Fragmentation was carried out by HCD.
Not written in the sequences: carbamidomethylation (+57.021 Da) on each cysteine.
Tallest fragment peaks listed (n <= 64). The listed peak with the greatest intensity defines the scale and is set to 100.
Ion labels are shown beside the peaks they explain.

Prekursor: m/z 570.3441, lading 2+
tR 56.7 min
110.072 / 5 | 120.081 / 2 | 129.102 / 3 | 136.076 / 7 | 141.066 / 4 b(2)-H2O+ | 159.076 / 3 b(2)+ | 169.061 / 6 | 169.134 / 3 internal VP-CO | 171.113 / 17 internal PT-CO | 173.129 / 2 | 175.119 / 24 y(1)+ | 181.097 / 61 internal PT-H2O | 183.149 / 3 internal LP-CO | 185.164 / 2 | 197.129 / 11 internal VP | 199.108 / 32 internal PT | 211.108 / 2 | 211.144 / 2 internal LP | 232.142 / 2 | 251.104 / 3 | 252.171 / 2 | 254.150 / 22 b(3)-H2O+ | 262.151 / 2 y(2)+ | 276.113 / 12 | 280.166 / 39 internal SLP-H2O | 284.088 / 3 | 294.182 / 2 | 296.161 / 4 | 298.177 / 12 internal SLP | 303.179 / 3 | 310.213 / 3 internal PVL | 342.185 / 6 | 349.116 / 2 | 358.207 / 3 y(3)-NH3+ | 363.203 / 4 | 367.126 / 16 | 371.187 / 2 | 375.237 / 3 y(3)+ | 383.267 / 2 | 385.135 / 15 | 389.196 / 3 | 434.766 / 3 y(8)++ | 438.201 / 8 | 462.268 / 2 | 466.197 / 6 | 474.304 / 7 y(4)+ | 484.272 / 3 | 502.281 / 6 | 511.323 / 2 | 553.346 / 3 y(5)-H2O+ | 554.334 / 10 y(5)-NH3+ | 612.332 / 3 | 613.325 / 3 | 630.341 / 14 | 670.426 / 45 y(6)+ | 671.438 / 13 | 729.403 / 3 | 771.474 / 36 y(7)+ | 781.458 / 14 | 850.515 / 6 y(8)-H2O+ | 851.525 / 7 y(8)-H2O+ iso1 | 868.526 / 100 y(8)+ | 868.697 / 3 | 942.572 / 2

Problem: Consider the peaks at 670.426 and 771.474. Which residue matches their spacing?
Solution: With a residue mass of 101.048, threonine (T) matches the gap of 101.048.

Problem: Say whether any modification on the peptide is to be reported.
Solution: No, there is none to report.

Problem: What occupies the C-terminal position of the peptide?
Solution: Arginine [R].

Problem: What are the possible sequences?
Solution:
1. ASLPTVPVLSR - almost certain

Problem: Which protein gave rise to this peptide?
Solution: Basal cell adhesion molecule (BCAM, P50895), residues 426 to 436.